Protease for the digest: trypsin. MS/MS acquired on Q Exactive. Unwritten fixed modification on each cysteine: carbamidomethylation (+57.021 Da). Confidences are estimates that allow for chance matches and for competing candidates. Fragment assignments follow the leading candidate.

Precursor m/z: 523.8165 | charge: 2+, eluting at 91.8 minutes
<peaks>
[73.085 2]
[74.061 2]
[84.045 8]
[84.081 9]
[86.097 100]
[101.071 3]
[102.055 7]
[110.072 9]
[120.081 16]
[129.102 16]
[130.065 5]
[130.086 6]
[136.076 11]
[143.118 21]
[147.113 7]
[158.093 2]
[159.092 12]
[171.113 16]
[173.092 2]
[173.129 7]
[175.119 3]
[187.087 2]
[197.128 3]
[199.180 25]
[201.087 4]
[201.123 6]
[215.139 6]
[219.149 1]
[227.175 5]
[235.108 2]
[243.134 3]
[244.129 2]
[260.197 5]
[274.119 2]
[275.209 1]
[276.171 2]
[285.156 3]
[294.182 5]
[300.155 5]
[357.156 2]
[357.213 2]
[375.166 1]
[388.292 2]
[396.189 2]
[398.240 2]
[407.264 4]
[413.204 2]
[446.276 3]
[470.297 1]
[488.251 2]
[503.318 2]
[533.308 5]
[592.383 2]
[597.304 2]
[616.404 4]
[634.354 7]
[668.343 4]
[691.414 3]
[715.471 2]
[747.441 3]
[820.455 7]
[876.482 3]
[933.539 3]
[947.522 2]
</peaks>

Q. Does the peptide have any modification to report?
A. The answer is no.

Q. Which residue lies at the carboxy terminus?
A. K, lysine.

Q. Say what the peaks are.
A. Imm-E-H2O 84.045 | Imm-K-NH3 84.081 | Imm-L/I 86.097 | Imm-E 102.055 | Imm-F 120.081 | y1-H2O 129.102 | y1-NH3 130.086 | internal GL-CO 143.118 | y1 147.113 | internal GL 171.113 | a2 199.180 | internal LE-CO 215.139 | b2 227.175 | internal LE 243.134 | y2-H2O 276.171 | internal NGL 285.156 | y2 294.182 | internal NGLL 398.240 | y3 407.264 | y4-NH3 503.318 | y6 691.414 | y7 820.455 | y8 933.539

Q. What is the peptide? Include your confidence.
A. ILENGLLFK
Conf.: secure, 99%
Further peaks fit a co-eluting peptide: SSFKFAWVLDKLK (3+), giving y2 260.197 | y3 388.292 | b5 597.304 | y5 616.404 | b6 668.343 | y6 715.471